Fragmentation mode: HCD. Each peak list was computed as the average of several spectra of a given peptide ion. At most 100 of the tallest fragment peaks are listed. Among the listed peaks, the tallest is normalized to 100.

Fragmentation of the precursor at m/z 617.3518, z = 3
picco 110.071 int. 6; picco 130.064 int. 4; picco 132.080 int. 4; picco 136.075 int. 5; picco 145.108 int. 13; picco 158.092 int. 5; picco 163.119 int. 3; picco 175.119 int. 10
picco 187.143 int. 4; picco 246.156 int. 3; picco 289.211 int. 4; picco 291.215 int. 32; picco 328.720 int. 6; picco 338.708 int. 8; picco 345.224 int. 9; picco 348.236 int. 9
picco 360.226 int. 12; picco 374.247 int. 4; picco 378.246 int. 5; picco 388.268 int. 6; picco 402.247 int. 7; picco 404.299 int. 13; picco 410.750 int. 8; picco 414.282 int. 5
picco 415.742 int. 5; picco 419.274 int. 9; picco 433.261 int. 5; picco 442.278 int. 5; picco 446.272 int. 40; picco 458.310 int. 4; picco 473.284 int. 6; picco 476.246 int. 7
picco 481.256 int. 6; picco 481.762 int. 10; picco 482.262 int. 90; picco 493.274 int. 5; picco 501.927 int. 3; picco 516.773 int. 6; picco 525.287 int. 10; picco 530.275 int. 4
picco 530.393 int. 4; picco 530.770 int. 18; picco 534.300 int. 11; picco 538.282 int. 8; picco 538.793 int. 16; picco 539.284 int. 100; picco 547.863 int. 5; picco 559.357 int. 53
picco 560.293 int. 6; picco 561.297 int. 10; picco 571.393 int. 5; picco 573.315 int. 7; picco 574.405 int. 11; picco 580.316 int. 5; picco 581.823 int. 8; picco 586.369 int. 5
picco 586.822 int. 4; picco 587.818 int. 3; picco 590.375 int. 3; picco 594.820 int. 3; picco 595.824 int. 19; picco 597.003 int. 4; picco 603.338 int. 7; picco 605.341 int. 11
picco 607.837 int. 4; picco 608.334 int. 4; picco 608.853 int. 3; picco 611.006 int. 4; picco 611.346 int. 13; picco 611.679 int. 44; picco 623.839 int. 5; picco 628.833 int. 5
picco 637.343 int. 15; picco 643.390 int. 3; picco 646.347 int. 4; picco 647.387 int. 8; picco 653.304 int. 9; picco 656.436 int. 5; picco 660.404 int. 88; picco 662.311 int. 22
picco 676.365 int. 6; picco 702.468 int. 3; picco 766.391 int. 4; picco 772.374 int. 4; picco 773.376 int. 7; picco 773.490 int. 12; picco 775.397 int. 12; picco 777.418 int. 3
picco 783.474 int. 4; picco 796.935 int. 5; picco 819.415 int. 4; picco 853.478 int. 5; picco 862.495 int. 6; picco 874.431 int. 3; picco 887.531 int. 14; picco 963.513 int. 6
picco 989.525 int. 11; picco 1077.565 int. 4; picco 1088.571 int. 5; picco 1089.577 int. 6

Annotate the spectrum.
145.108 is tag ion, 158.092 is y1-NH3, 175.119 is y1, 246.156 is y2, 345.224 is y3, 378.246 is y7-H2O++, 415.742 is b5-H2O++, 446.272 is y4, 482.262 is b6++, 493.274 is y9-NH3++, 530.275 is b7-H2O++, 530.393 is b2, 530.770 is b7-NH3++, 539.284 is b7++, 559.357 is y5, 586.822 is b8-H2O++, 595.824 is b8++, 611.346 is precursor-H2O+++, 611.679 is precursor-NH3+++, 637.343 is b9-H2O++, 646.347 is b9++, 660.404 is y6, 773.490 is y7, 796.935 is y13++, 887.531 is y8, 963.513 is b6, 1077.565 is b7

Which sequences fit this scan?
* [iTRAQ4plex]-IK[iTRAQ4plex]GC[Carbamidomethyl]TDNLTLTVAR (firm, 99%)

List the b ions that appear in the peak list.
b2, b6, b7, b8 and b9.

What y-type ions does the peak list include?
y1, y2, y3, y4, y5, y6, y7, y8 and y13.

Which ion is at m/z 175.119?
m/z 175.119 is y1: the last residue (R), charge 1+.